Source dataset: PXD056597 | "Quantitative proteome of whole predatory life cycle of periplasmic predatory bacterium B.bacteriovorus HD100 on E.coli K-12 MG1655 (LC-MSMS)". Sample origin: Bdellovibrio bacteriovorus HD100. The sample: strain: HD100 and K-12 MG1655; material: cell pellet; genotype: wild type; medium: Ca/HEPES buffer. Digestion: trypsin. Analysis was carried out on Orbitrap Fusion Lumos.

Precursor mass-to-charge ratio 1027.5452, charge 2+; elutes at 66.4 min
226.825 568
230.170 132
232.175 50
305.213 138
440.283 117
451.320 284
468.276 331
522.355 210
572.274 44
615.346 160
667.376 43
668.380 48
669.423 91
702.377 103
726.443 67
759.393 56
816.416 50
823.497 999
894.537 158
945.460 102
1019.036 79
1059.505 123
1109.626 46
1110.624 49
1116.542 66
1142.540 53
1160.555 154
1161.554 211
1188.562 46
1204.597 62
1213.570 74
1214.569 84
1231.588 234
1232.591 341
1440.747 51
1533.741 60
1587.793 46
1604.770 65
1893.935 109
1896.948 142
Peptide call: (+304.21)-YFSGGENTAPGFAK(+304.21)
Confidence: secure, 99%
Mods: a TMTpro tag on the N-terminus and a TMTpro tag on K14 | Chemical formula: C82[13C]14H142N18[15N]4O27 | Precursor error: -0.4 ppm | Matched intensity: 74% | Protein: Proline--tRNA ligase (proS, Q6MIW2) | Species: Bdellovibrio bacteriovorus | Precursor neutral mass: 2053.076 Da | Residues the ladder does not order: none
What each peak is: 305.213: intact tag | 440.283: a1 | 451.320: y1 | 468.276: b1 | 522.355: y2 | 615.346: b2 | 669.423: y3 | 702.377: b3 | 726.443: y4 | 759.393: b4 | 816.416: b5 | 823.497: y5 | 894.537: y6 | 945.460: b6 | 1019.036: prec-NH3++ | 1059.505: b7 | 1109.626: y8 | 1110.624: y8 iso1 | 1142.540: b8-H2O | 1160.555: b8 | 1161.554: b8 iso1 | 1213.570: b9-H2O | 1214.569: b9-NH3 | 1231.588: b9 | 1232.591: b9 iso1